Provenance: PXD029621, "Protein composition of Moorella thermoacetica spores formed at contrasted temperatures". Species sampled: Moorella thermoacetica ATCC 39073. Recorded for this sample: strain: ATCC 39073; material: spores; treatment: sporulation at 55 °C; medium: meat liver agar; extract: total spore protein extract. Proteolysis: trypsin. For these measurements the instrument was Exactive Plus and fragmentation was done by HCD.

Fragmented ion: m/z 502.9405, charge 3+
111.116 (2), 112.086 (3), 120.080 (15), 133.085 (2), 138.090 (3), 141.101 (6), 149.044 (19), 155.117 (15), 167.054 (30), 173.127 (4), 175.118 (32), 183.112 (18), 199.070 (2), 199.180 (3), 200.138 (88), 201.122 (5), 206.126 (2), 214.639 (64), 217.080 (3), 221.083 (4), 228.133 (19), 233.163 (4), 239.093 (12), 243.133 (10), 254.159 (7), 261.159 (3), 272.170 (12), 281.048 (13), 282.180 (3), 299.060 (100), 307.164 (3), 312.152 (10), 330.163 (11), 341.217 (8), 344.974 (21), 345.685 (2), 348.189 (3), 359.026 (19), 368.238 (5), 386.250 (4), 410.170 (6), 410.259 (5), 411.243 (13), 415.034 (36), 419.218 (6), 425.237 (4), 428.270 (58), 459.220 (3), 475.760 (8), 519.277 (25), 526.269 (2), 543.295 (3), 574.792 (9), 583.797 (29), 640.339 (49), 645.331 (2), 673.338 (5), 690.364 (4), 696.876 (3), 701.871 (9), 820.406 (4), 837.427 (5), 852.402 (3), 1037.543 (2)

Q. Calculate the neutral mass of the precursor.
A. M = (m/z − 1.00728) × 3 = 1505.800 Da.

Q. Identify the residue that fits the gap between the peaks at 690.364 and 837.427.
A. A difference of 147.063 is observed; it matches phenylalanine (F), residue mass 147.068.

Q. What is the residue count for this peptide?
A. 12 residues long.

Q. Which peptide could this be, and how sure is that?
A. NLLESLFFDPRR
Estimated confidence: 0.99

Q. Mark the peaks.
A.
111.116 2 n/a
112.086 3 imm(R-NH3)
120.080 15 imm(F)
133.085 2 n/a
138.090 3 n/a
141.101 6 n/a
149.044 19 n/a
155.117 15 n/a
167.054 30 n/a
173.127 4 internal-SL-CO
175.118 32 y(1)
183.112 18 internal-SL-H2O
199.070 2 internal-ES-H2O
199.180 3 n/a
200.138 88 a(2)
201.122 5 internal-SL
206.126 2 y(3)-NH3++
214.639 64 y(3)++
217.080 3 internal-ES
221.083 4 n/a
228.133 19 b(2)
233.163 4 internal-LF-CO
239.093 12 n/a
243.133 10 internal-LE
254.159 7 internal-PR
261.159 3 internal-LF
272.170 12 n/a
281.048 13 n/a
282.180 3 n/a
299.060 100 n/a
307.164 3 n/a
312.152 10 internal-LES-H2O
330.163 11 internal-LES
341.217 8 b(3)
344.974 21 n/a
345.685 2 y(5)++
348.189 3 internal-SLF
359.026 19 n/a
368.238 5 n/a
386.250 4 n/a
410.170 6 internal-FFD
410.259 5 y(3)-H2O
411.243 13 y(3)-NH3
415.034 36 n/a
419.218 6 y(6)++
425.237 4 n/a
428.270 58 y(3)
459.220 3 n/a
475.760 8 y(7)++
519.277 25 y(8)++
526.269 2 y(4)-NH3
543.295 3 y(4)
574.792 9 y(9)-H2O++
583.797 29 y(9)++
640.339 49 y(10)++
645.331 2 n/a
673.338 5 y(5)-NH3
690.364 4 y(5)
696.876 3 y(11)++
701.871 9 n/a
820.406 4 y(6)-NH3
837.427 5 y(6)
852.402 3 n/a
1037.543 2 y(8)

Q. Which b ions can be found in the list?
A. b2 and b3.